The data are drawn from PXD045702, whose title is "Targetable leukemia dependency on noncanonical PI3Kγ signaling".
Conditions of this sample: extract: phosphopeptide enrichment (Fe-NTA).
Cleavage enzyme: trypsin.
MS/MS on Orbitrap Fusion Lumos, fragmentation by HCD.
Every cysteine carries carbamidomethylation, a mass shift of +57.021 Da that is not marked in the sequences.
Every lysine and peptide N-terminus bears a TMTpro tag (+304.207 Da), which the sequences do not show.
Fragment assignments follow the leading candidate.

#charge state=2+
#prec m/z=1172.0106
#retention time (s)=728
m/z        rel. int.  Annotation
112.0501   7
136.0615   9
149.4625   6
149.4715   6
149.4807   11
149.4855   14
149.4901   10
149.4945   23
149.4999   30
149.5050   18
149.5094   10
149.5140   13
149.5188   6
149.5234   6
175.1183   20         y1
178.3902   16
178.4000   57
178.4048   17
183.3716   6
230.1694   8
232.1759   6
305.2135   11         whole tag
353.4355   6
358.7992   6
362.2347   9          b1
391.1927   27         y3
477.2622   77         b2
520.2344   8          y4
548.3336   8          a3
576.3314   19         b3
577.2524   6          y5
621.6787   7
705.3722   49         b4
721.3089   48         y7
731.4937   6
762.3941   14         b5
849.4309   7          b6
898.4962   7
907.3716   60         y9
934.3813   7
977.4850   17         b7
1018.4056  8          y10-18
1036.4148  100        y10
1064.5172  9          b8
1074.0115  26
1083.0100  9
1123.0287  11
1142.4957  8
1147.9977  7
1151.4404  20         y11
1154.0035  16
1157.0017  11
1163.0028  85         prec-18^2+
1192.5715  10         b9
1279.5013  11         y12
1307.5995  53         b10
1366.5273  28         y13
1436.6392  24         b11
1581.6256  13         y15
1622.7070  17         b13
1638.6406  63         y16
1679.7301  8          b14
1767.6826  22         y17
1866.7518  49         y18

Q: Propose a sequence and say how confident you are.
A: GDVEGSQSQDEGEGSGESER
Reliability: 99%